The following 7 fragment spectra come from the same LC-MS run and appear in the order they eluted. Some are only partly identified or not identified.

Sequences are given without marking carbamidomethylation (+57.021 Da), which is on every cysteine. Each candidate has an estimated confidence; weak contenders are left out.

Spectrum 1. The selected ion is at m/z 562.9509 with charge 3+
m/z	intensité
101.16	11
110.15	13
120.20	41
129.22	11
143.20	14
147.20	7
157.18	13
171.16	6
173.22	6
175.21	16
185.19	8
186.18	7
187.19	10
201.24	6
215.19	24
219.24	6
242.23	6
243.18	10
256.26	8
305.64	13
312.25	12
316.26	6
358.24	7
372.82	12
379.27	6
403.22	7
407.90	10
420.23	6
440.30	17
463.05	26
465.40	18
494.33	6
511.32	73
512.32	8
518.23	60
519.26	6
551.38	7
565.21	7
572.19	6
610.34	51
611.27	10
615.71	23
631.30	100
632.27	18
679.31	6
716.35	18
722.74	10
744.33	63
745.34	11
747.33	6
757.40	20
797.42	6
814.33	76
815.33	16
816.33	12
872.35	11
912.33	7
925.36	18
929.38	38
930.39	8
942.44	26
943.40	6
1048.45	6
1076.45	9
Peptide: RMDDLLQGFVAQHR picked at isotope +1 (prob. 75%) / RMDDLLQ[Deamidated]GFVAQHR (prob. 10%)
Deamidation and a 13C precursor both add about 1 Da.
Peak labels under the best match: 175.21 y1 | 312.25 y2 | 440.30 y3 | 511.32 y4 | 256.26 y4^2 | 610.34 y5 | 305.64 y5^2 | 757.40 y6 | 379.27 y6^2 | 814.33 y7 | 407.90 y7^2 | 942.44 y8 | 403.22 b3 | 518.23 b4 | 631.30 b5 | 316.26 b5^2 | 744.33 b6 | 372.82 b6^2 | 872.35 b7 | 929.38 b8 | 465.40 b8^2 | 1076.45 b9 | 494.33 y4-NH3 | 797.42 y7-NH3 | 747.33 b13-H2O^2 | 716.35 a6 | 110.15 H immonium | 120.20 F immonium | 512.32 y4+i | 519.26 b4+i | 611.27 y5+i | 632.27 b5+i | 745.34 b6+i | 815.33 y7+i | 930.39 b8+i | 943.40 y8+i

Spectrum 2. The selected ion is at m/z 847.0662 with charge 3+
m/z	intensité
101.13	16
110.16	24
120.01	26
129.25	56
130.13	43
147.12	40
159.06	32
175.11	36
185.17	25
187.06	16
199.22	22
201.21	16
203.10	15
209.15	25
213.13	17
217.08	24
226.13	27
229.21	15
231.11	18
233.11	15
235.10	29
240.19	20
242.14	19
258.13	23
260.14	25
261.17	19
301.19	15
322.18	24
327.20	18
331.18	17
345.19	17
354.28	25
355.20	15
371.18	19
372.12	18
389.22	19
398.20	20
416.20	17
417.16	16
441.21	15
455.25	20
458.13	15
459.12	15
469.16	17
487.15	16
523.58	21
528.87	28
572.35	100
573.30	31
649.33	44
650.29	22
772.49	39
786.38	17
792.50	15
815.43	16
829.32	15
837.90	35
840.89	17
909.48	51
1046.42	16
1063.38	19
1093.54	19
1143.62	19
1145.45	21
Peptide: QQDGDYRESWQPQQMSELALK picked at isotope +2 (prob. 25%)
Peak labels: 147.12 y1 | 260.14 y2 | 331.18 y3 | 837.90 y14^2 | 242.14 y2-H2O | 101.13 a1 | 229.21 a2 | 129.25 b2^2 or y1-H2O | 159.06 W immonium

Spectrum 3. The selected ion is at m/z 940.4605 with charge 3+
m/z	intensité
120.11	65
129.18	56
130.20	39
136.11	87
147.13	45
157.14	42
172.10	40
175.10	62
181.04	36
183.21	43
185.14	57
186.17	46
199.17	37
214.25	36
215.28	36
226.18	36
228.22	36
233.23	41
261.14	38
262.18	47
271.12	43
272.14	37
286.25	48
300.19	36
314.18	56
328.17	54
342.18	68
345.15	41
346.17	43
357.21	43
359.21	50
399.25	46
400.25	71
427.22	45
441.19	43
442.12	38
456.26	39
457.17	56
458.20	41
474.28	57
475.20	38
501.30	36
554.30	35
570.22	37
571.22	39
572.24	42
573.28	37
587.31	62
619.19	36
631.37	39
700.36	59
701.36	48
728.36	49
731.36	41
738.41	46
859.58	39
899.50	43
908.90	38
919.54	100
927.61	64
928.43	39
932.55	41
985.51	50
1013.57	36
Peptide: ALYCTENNPPFDNGVLNAQLLQQAK picked at isotope +1 (prob. 90%)
Matched intensity: 25%
Peak labels: 147.13 y1 | 346.17 y3 | 474.28 y4 | 587.31 y5 | 700.36 y6 | 899.50 y8 | 1013.57 y9 | 185.14 b2 | 738.41 b6 | 328.17 y3-H2O | 456.26 y4-H2O | 157.14 a2 | 120.11 F immonium | 136.11 Y immonium

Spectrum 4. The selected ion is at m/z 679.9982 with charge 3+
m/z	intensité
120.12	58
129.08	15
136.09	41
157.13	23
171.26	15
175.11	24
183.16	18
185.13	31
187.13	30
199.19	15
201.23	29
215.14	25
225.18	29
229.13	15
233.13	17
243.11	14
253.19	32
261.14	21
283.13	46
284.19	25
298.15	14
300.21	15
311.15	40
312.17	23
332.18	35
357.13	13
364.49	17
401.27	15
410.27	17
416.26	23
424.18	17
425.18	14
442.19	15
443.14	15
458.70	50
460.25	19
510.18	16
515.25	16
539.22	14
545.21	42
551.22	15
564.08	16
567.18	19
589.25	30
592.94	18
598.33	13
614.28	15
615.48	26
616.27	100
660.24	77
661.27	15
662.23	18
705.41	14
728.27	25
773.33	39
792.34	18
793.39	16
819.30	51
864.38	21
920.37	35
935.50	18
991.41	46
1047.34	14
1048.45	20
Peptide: [Delta:H(2)C(2)]-LLYECNPMAFLAEQAGGK (prob. 90%)
Mass error: +1.4 ppm | Matched intensity: 41%
Peak labels: 261.14 y3 | 332.18 y4 | 460.25 y5 | 589.25 y6 | 660.24 y7 | 773.33 y8 | 920.37 y9 | 991.41 y10 | 253.19 b2 | 416.26 b3 | 545.21 b4 | 819.30 b6 | 1047.34 b8 | 129.08 y1-H2O | 243.11 y3-H2O | 442.19 y5-H2O | 443.14 y5-NH3 | 225.18 a2 | 120.12 F immonium | 136.09 Y immonium | 661.27 y7+i

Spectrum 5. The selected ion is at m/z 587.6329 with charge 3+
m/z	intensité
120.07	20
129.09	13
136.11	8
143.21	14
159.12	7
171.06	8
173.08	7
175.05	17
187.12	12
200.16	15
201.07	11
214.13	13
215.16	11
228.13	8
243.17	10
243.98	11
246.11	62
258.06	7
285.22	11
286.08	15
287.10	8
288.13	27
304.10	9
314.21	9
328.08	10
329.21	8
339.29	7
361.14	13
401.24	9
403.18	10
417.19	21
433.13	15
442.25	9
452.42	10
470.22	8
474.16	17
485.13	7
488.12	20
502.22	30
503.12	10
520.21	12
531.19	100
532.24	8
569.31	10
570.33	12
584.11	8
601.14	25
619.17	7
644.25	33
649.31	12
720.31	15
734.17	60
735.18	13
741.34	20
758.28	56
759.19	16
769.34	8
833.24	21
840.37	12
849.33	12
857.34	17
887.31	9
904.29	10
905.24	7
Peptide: [Acetyl]-FNESVDVAVNLGIDAR (prob. 80%)
Peak labels: 175.05 y1 | 246.11 y2 | 361.14 y3 | 474.16 y4 | 531.19 y5 | 644.25 y6 | 758.28 y7 | 857.34 y8 | 304.10 b2 | 433.13 b3 | 520.21 b4 | 619.17 b5 | 734.17 b6 | 833.24 b7 | 904.29 b8 | 502.22 b9^2 | 228.13 y2-H2O | 840.37 y8-NH3 | 601.14 b5-H2O | 120.07 F immonium | 532.24 y5+i | 735.18 b6+i | 759.19 y7+i | 905.24 b8+i

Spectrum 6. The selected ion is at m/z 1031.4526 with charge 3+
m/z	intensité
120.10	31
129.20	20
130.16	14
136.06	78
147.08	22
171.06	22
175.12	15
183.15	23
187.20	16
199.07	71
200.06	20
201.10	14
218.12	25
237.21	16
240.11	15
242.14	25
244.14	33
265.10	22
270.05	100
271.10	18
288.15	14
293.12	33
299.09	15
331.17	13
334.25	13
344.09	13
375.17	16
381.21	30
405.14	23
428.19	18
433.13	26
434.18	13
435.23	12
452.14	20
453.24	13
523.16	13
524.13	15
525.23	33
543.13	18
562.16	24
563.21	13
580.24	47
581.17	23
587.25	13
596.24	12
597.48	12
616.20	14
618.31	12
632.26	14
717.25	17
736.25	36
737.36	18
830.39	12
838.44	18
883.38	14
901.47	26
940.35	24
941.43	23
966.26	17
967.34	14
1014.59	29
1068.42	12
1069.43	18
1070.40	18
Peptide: [Delta:H(2)C(2)]-DGAYESNGDGFGLSATYEYEGFGVGAAYAK (prob. 40%)
Peak labels: 147.08 y1 | 218.12 y2 | 381.21 y3 | 452.14 y4 | 523.16 y5 | 580.24 y6 | 736.25 y8 | 883.38 y9 | 940.35 y10 | 1069.43 y11 | 199.07 b2 | 270.05 b3 | 433.13 b4 | 562.16 b5 | 171.06 a2 | 242.14 a3 | 405.14 a4 | 120.10 F immonium | 136.06 Y immonium | 581.17 y6+i | 737.36 y8+i

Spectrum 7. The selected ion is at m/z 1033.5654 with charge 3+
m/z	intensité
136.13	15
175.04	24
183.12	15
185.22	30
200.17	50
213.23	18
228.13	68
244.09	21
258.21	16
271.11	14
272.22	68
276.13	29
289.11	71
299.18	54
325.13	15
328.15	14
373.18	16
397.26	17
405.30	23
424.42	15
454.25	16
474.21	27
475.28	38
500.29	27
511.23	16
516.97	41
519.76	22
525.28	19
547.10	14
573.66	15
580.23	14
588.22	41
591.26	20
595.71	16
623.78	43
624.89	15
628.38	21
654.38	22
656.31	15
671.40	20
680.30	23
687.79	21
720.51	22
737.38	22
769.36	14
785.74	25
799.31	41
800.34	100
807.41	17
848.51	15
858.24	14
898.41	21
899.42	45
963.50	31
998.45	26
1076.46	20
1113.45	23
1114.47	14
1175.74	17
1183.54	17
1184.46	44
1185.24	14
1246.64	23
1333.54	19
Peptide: NIAPPNLAELLDLVALGTVADVVPLDAN[Deamidated]NR (prob. 85%)
Mass error: +2.7 ppm | Matched intensity: 35%
Peak labels: 175.04 y1 | 289.11 y2 | 475.28 y4 | 800.34 y7 | 899.42 y8 | 998.45 y9 | 1113.45 y10 | 1184.46 y11 | 228.13 b2 | 299.18 b3 | 858.24 b17^2 | 200.17 a2 | 271.11 a3 or y2-H2O | 1114.47 y10+i

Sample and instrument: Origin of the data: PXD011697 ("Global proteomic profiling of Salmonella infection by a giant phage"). The specimen is from Salmonella phage SPN3US. Enzymatic digestion was performed using trypsin. Run on Orbitrap Fusion Lumos. Low-resolution MS/MS; allow 0.5 m/z on fragment masses.